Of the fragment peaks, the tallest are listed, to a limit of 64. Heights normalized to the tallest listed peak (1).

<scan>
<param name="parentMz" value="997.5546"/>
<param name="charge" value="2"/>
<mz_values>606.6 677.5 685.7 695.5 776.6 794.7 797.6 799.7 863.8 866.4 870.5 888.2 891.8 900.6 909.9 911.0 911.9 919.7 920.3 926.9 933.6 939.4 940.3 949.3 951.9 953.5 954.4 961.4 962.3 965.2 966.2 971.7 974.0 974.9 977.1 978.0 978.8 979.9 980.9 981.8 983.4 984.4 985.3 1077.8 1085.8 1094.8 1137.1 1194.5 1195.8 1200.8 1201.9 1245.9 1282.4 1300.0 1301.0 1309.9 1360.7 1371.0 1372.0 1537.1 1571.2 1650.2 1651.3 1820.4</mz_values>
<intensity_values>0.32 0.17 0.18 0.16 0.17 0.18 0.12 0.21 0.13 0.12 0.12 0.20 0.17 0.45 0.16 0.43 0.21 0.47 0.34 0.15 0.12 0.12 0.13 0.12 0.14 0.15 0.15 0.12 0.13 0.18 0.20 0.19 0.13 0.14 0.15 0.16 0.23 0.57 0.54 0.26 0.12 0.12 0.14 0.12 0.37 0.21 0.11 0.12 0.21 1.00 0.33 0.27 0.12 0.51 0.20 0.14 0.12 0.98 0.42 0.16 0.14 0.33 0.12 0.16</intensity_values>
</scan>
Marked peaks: {"606.6": "b7-H2O", "685.7": "y7", "695.5": "b8", "776.6": "b9-H2O", "794.7": "b9", "799.7": "y8", "900.6": "y9", "919.7": "y19++", "971.7": "y10", "1077.8": "b12-NH3", "1085.8": "y11", "1094.8": "b12", "1195.8": "b13", "1200.8": "y12", "1201.9": "y12 isotope", "1300.0": "y13", "1301.0": "y13 isotope", "1309.9": "b14", "1371.0": "y14", "1372.0": "y14 isotope", "1537.1": "b17", "1650.2": "b18", "1651.3": "b18 isotope"}
Potential peptides:
1. GVPVATVAVDNATNGGLLAVR [high]
Modifications: none | Elemental formula: C86H148N26O28 | Calculated mass: 1993.0956 Da | Mass error: -0.5 ppm | Explained intensity: 50% | Cleavages seen: 11 of 20 | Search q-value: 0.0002 | Observed mass: 1993.095 Da | Stretches of unproven order: G1-V2, P3-V7, G15-L17, A19-R21

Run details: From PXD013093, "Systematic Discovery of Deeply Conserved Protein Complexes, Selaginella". Species: Selaginella moellendorffii. Sample details: run type: fraction series; material: green tissue; extract: native protein extract, size exclusion chromatography; fraction: SEC fraction 06. Protease used: trypsin. Instrument | Orbitrap Fusion Lumos. Fragment tolerance: 0.5 m/z.